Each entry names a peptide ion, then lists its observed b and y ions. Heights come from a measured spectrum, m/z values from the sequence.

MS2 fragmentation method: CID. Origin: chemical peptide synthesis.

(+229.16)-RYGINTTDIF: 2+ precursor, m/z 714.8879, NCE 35
386.271 10 b1+
417.245 20 b5++
467.769 10 b6++
518.293 30 b7++
549.335 20 b2+
575.806 999 b8++
632.348 360 b9++
833.483 10 b5+
1150.605 30 b8+

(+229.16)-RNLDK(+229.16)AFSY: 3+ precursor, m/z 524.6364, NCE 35
182.081 90 y1+
193.639 50 b1++
250.661 120 b2++
269.113 130 y2+
307.203 40 b3++
364.716 999 b4++
386.271 160 b1+
416.182 20 y3+
500.314 20 b2+
536.797 20 y7++
543.345 20 b5++
578.864 120 b6++
613.398 10 b3+
652.398 260 b7++
695.914 40 b8++
728.425 60 b4+
844.477 250 y5+
959.504 20 y6+

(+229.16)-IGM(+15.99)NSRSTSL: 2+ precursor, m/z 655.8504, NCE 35
343.254 500 b1+
452.747 500 b6++
547.311 250 b3+
590.303 500 b9++
904.487 999 b6+
968.447 749 y9+
1092.567 250 b8+

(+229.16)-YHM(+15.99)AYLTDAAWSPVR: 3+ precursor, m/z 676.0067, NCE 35
265.650 20 b2++
339.168 140 b3++
371.240 130 y3+
374.686 400 b4++
393.234 20 b1+
456.218 440 b5++
458.272 460 y4+
501.754 20 y9++
512.760 260 b6++
530.292 110 b2+
558.296 10 y10++
563.284 140 b7++
620.797 999 b8++
639.828 10 y11++
644.352 729 y5+
656.316 839 b9++
691.834 969 b10++
715.389 370 y6+
748.365 70 b4+
784.874 410 b11++
786.426 350 y7+
828.390 270 b12++
876.916 10 b13++
901.453 250 y8+
911.428 80 b5+
926.451 80 b14++
1002.500 370 y9+
1024.512 40 b6+
1115.584 120 y10+
1278.648 30 y11+
1382.661 10 b10+

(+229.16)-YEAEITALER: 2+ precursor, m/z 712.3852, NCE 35
304.162 80 y2+
393.234 450 b1+
417.246 50 y3+
488.283 170 y4+
522.276 819 b2+
589.330 330 y5+
593.313 320 b3+
702.414 729 y6+
722.356 919 b4+
831.457 260 y7+
835.440 529 b5+
902.494 999 y8+
936.488 420 b6+
1007.525 529 b7+
1031.537 769 y9+
1120.609 470 b8+
1249.651 839 b9+

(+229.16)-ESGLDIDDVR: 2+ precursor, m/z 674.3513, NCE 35
274.187 629 y2+
359.213 40 b1+
389.214 100 y3+
446.245 30 b2+
503.266 10 b3+
616.350 40 b4+
617.325 270 y5+
731.377 370 b5+
732.352 80 y6+
844.461 30 b6+
845.436 10 y7+
902.458 20 y8+
959.488 190 b7+
989.490 40 y9+
1074.515 999 b8+
1173.584 30 b9+

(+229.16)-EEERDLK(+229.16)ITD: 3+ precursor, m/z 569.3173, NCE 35
235.092 30 y2+
359.213 100 b1+
387.203 90 b4++
444.717 280 b5++
488.255 529 b2+
501.259 50 b6++
545.327 300 y7++
609.848 999 y8++
617.298 140 b3+
674.370 130 y9++
679.888 10 b7++
705.434 40 y4+
818.518 130 y5+
888.426 30 b5+
933.545 50 y6+

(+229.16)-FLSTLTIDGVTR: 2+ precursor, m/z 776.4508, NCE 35
377.239 210 b1+
432.257 959 y4+
437.753 20 y8++
490.323 160 b2+
547.283 50 y5+
577.355 120 b3+
660.367 120 y6+
678.402 120 b4+
761.415 130 y7+
791.486 140 b5+
874.499 150 y8+
892.534 140 b6+
975.547 120 y9+
1005.618 40 b7+
1062.579 290 y10+
1120.645 999 b8+
1175.663 260 y11+
1177.667 70 b9+
1276.735 60 b10+
1377.783 40 b11+

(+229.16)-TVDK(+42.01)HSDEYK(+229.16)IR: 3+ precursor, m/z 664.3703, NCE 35
288.203 20 y2+
323.234 10 y3++
331.218 40 b1+
404.766 180 y4++
426.742 30 b5++
430.286 40 b2+
469.287 509 y5++
470.258 370 b6++
526.801 60 y6++
527.772 90 b7++
545.313 589 b3+
570.317 50 y7++
592.293 50 b8++
638.846 170 y8++
645.461 30 y3+
715.419 180 b4+
723.899 999 y9++
781.412 110 y10++
808.524 50 y4+
830.946 130 y11++
852.478 190 b5+
908.996 220 b11++
937.567 60 y5+
939.510 30 b6+
1052.594 80 y6+
1054.537 230 b7+
1139.626 60 y7+
1183.579 30 b8+